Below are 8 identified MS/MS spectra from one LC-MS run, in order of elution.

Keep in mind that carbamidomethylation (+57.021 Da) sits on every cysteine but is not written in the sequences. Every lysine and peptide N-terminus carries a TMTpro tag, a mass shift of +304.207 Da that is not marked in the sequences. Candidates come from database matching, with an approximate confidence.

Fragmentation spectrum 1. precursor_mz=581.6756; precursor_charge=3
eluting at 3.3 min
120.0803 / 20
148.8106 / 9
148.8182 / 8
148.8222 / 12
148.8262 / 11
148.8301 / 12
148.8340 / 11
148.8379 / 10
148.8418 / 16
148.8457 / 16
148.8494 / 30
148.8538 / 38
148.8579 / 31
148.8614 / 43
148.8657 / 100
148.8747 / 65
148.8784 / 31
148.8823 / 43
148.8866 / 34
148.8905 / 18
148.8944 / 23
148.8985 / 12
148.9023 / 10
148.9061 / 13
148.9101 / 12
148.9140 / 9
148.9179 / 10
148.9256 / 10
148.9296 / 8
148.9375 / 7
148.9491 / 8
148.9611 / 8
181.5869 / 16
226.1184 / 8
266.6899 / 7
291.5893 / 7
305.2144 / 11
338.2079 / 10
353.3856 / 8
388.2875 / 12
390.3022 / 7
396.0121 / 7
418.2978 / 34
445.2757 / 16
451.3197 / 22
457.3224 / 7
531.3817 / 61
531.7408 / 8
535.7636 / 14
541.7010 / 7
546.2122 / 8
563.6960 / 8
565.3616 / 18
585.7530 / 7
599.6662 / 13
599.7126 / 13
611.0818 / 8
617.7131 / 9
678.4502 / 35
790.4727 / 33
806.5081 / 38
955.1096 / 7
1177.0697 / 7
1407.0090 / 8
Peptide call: LIFQM[Oxidation]PQNK
Certainty: 99%
Runners-up: none
Modified residues: oxidation on M5; Explained intensity: 24%; Order not fixed by the main ion series: P6-Q7
Fragment matches:
mz,ion
531.3817,b(2)
806.5081,b(4)
678.4502,b(3)
418.2978,b(1)
790.4727,y(4)
451.3197,y(1)
120.0803,imm. F
565.3616,y(2)
305.2144,tag ion
390.3022,a(1)

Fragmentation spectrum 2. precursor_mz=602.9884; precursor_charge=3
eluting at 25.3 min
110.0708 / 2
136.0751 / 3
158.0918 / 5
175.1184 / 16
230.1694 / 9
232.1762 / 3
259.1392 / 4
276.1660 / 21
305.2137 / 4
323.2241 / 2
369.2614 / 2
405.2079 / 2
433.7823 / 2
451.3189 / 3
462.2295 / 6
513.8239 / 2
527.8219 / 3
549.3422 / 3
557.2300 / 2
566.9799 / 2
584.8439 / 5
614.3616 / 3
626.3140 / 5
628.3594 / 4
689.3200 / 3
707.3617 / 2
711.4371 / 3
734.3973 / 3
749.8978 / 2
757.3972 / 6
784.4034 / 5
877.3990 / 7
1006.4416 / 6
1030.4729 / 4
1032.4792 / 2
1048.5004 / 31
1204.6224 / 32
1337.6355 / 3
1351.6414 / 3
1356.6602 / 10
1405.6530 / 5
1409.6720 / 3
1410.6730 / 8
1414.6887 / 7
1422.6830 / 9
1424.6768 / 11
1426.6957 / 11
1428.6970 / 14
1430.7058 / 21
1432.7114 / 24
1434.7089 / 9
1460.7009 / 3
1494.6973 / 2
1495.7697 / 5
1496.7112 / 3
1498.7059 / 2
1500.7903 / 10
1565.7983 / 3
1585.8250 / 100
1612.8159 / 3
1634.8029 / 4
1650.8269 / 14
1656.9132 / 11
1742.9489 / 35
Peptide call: KESTNSM[Oxidation]ETR
Certainty: 90%
Runners-up: none
Modified residues: oxidation on M7; Explained intensity: 16%; Order not fixed by the main ion series: S3-T4
Fragment matches:
mz,ion
276.1660,y(2)
175.1184,y(1)
877.3990,y(8)-CH4SO
757.3972,b(8)-H2O++
1006.4416,y(9)-CH4SO
158.0918,y(1)-NH3
584.8439,b(5)++
305.2137,tag ion
628.3594,b(6)++
259.1392,y(2)-NH3
527.8219,b(4)++
689.3200,y(6)-CH4SO
433.7823,b(2)++
405.2079,y(3)
369.2614,b(1)++

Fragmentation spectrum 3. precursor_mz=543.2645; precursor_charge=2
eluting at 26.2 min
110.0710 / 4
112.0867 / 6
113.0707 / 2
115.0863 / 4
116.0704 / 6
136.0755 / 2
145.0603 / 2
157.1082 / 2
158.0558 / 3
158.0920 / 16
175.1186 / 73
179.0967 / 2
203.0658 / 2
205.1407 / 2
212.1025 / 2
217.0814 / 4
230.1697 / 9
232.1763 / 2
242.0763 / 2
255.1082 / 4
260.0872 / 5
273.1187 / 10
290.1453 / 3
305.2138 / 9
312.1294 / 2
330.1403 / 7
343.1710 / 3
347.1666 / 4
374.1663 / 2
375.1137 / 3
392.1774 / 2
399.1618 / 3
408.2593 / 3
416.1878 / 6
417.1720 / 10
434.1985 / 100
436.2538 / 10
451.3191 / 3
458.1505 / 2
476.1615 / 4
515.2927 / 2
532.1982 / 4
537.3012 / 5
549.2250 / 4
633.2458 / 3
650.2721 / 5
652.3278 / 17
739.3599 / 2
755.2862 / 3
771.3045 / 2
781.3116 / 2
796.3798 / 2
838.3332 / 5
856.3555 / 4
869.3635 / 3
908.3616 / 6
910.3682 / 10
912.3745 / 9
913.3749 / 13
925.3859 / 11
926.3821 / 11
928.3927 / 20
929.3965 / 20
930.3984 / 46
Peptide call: MTDSGDR
Certainty: 99%
Runners-up: none
Modified residues: only the fixed ones; Explained intensity: 58%; Order not fixed by the main ion series: none
Fragment matches:
mz,ion
434.1985,y(4)
175.1186,y(1)
652.3278,b(3)
158.0920,y(1)-NH3
417.1720,y(4)-NH3
273.1187,y(2)-NH3
436.2538,b(1)
305.2138,tag ion
330.1403,y(3)-NH3
112.0867,imm. R-NH3
416.1878,y(4)-H2O
260.0872,internal DSG
650.2721,y(6)
537.3012,b(2)
347.1666,y(3)
549.2250,y(5)
217.0814,internal TD
532.1982,y(5)-NH3
408.2593,a(1)
633.2458,y(6)-NH3
290.1453,y(2)
375.1137,internal DSGD
242.0763,internal DSG-H2O
796.3798,b(5)
157.1082,y(1)-H2O
739.3599,b(4)
145.0603,internal SG
203.0658,internal DS

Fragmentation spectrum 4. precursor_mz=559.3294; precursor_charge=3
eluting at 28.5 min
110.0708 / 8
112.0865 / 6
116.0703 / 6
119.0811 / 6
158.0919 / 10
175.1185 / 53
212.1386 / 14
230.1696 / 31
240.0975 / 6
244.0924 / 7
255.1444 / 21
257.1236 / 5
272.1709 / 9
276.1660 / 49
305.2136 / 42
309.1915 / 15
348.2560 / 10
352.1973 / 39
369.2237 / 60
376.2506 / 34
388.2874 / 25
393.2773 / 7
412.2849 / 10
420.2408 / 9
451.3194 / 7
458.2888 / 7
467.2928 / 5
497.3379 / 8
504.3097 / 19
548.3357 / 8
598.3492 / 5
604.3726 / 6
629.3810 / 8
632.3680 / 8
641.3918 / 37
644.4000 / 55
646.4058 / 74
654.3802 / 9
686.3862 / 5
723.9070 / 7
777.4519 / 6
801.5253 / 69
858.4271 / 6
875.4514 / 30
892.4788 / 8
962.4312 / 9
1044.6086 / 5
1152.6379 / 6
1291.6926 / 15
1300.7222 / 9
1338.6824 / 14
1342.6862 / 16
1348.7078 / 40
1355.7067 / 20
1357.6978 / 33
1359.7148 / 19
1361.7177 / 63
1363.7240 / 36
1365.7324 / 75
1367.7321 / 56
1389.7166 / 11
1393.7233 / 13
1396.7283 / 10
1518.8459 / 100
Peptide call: AQQQDKPPR
Certainty: 99%
Runners-up: none
Modified residues: only the fixed ones; Explained intensity: 31%; Order not fixed by the main ion series: Q4-D5
Fragment matches:
mz,ion
801.5253,y(4)
369.2237,y(3)
175.1185,y(1)
305.2136,tag ion
352.1973,y(3)-NH3
376.2506,b(1)
875.4514,b(5)
255.1444,y(2)-NH3
504.3097,b(2)
348.2560,a(1)
158.0919,y(1)-NH3
272.1709,y(2)
654.3802,b(6)++
1300.7222,y(8)
632.3680,b(3)
858.4271,b(5)-NH3
112.0865,imm. R-NH3
604.3726,a(3)
1044.6086,y(6)

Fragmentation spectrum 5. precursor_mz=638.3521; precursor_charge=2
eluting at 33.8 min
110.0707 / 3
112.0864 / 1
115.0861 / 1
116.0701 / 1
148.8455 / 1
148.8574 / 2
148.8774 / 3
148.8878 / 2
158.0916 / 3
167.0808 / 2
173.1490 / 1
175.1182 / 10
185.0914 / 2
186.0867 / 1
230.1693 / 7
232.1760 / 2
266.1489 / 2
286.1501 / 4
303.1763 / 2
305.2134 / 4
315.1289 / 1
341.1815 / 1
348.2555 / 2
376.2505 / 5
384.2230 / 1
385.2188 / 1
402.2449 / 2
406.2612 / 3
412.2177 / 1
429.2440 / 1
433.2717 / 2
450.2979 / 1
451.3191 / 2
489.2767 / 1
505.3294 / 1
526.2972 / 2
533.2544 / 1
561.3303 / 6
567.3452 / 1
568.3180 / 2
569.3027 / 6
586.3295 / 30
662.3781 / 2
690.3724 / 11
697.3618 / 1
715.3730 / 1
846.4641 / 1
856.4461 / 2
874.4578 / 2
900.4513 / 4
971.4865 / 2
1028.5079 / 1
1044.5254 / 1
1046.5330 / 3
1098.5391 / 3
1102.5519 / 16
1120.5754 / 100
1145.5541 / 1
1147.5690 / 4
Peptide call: AGQEPSVGAR
Certainty: 99%
Runners-up: none
Modified residues: only the fixed ones; Explained intensity: 38%; Order not fixed by the main ion series: G8-A9
Fragment matches:
mz,ion
586.3295,y(6)
690.3724,b(4)
175.1182,y(1)
569.3027,y(6)-NH3
561.3303,b(3)
376.2505,b(1)
900.4513,y(9)
286.1501,y(3)-NH3
305.2134,tag ion
158.0916,y(1)-NH3
348.2555,a(1)
402.2449,y(4)
856.4461,b(6)-H2O
874.4578,b(6)
303.1763,y(3)
662.3781,a(4)
433.2717,b(2)
568.3180,y(6)-H2O
715.3730,y(7)
385.2188,y(4)-NH3
412.2177,internal PSVGA
341.1815,internal PSVG
315.1289,internal GQE
112.0864,imm. R-NH3
697.3618,y(7)-H2O
489.2767,y(5)
846.4641,a(6)

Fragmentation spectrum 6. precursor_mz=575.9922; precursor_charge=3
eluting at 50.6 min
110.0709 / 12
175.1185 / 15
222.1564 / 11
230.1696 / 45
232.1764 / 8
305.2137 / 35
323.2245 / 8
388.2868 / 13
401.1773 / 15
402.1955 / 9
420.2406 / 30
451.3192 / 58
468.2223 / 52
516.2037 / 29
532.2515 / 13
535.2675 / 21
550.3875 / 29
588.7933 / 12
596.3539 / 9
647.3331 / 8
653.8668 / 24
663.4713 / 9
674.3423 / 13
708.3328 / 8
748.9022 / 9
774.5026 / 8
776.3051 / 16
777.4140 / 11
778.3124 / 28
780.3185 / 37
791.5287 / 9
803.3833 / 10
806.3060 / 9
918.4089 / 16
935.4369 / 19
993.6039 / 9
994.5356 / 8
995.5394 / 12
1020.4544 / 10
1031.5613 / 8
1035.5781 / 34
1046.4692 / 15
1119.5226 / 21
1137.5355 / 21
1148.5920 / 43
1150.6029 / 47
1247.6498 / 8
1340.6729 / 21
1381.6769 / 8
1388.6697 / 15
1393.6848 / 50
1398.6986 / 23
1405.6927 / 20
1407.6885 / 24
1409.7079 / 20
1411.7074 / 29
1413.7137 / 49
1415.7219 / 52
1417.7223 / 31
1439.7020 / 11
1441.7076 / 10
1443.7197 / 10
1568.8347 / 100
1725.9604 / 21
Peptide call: DDREDQLVK
Certainty: 99%
Runners-up: none
Modified residues: only the fixed ones; Explained intensity: 33%; Order not fixed by the main ion series: R3-D5
Fragment matches:
mz,ion
451.3192,y(1)
468.2223,b(5)++
305.2137,tag ion
420.2406,b(1)
516.2037,internal DRED
550.3875,y(2)
653.8668,y(8)++
1725.9604,prec
535.2675,b(2)
935.4369,b(5)
918.4089,b(5)-NH3
1046.4692,b(6)-NH3
401.1773,internal DRE
532.2515,b(6)++
674.3423,b(3)-NH3
588.7933,b(7)++
803.3833,b(4)-NH3
663.4713,y(3)
596.3539,y(7)++
791.5287,y(4)
402.1955,b(4)-NH3++
774.5026,y(4)-NH3

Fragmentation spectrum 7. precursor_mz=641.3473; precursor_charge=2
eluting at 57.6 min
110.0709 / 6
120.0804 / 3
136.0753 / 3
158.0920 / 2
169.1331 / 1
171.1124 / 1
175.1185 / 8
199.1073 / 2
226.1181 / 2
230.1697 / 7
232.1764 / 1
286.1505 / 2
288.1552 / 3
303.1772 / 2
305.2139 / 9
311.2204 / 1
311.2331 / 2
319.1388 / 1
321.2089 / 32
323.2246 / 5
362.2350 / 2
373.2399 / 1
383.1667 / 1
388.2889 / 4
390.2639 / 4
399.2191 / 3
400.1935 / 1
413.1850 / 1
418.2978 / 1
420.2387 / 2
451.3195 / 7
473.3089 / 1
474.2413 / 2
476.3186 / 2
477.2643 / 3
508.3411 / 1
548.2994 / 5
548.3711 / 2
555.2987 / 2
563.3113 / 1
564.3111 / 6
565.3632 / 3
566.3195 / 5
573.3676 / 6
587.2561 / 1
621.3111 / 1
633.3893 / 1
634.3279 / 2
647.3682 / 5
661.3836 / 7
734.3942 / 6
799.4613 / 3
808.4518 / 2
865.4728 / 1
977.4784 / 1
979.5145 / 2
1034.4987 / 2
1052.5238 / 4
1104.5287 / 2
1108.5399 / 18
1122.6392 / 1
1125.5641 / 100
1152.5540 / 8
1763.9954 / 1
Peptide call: GGELFGNQR
Certainty: 90%
Runners-up: none
Modified residues: only the fixed ones; Explained intensity: 17%; Order not fixed by the main ion series: G2-E3
Fragment matches:
mz,ion
305.2139,tag ion
175.1185,y(1)
661.3836,b(4)
734.3942,y(6)
548.2994,b(3)
120.0804,imm. F
808.4518,b(5)
286.1505,y(2)-NH3
362.2350,b(1)
158.0920,y(1)-NH3
303.1772,y(2)
474.2413,y(4)
979.5145,b(7)
633.3893,a(4)
865.4728,b(6)
621.3111,y(5)
400.1935,y(3)-NH3

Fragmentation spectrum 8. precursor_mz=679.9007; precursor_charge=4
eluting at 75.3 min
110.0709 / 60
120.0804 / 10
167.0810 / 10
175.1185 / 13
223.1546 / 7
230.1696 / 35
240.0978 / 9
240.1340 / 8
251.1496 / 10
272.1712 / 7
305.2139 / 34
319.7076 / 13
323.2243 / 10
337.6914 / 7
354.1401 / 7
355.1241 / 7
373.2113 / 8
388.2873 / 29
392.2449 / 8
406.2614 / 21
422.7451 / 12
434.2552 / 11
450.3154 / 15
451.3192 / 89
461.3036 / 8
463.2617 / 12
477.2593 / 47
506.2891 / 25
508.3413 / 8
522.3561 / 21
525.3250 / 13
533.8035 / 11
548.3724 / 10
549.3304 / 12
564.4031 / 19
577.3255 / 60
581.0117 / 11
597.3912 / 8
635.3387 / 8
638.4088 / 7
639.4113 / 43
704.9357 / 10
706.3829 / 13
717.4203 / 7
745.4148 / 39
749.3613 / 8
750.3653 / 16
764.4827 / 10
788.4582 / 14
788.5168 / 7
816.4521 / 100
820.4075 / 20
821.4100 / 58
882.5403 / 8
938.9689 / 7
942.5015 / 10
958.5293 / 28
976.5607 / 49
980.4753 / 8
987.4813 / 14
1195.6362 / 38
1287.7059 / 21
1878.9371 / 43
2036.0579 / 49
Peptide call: SNAPAAHLEIKPDELAK
Certainty: 99%
Runners-up: none
Modified residues: only the fixed ones; Explained intensity: 51%; Order not fixed by the main ion series: P4-A5, P12-D13, E14-L15
Fragment matches:
mz,ion
816.4521,b(6)
451.3192,y(1)
577.3255,b(3)
110.0709,imm. H
976.5607,y(6)
477.2593,b(7)++
745.4148,b(5)
1195.6362,b(9)
305.2139,tag ion
506.2891,b(2)
522.3561,y(2)
788.4582,a(6)
549.3304,a(3)
533.8035,b(8)++
581.0117,b(11)+++
764.4827,y(4)
251.1496,internal HL
704.9357,y(7)++
392.2449,b(1)
240.1340,internal APA
882.5403,y(10)++
717.4203,a(5)
788.5168,internal LEIK
223.1546,internal HL-CO

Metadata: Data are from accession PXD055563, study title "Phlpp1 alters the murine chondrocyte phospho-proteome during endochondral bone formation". The biological material was derived from Mus musculus. Recorded for this sample: material: chondrocytes; extract: total protein (unenriched); fraction: 03. Proteins were digested with trypsin. Note that the instrument was Orbitrap Fusion Lumos.